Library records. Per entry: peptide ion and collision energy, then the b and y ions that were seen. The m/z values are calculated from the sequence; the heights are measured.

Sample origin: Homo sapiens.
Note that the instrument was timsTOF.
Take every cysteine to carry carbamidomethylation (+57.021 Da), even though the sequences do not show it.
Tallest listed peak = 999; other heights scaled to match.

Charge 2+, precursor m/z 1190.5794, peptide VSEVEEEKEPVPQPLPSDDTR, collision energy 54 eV
593.253,675 = y5
673.304,432 = b6
690.305,918 = y6
802.346,162 = b7
900.442,580 = y8
1059.484,999 = b9
1125.553,904 = y10
1255.605,338 = b11
1321.675,621 = y12

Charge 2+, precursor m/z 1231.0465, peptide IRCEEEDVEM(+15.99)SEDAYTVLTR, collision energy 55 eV
430.223,999 = b3
559.266,287 = b4
823.467,949 = y7
932.378,237 = b7
938.494,774 = y8

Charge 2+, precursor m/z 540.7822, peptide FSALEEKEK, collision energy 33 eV
404.250,297 = y3
533.293,756 = y4
662.336,878 = y5
775.420,851 = y6
846.457,999 = y7
933.489,648 = y8
934.452,648 = b8

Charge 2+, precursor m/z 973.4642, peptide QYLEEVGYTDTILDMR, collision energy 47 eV
292.129,546 = b2
534.256,866 = b4
663.298,413 = b5
762.367,999 = b6
964.477,133 = y8
982.452,519 = b8
1184.562,719 = y10
1283.630,506 = y11

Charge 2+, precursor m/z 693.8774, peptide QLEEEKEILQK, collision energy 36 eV
242.150,810 = b2
275.171,988 = y2
371.193,278 = b3
388.255,666 = y3
500.235,389 = b4
501.340,921 = y4
630.382,211 = y5
758.477,488 = y6
887.520,377 = y7
999.499,955 = b8
1016.562,522 = y8
1112.583,766 = b9
1145.605,644 = y9
1240.642,999 = b10
1258.689,422 = y10

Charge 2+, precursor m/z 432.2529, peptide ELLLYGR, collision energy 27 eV
243.134,326 = b2
356.218,141 = b3
395.204,152 = y3
508.288,440 = y4
621.372,999 = y5
734.456,122 = y6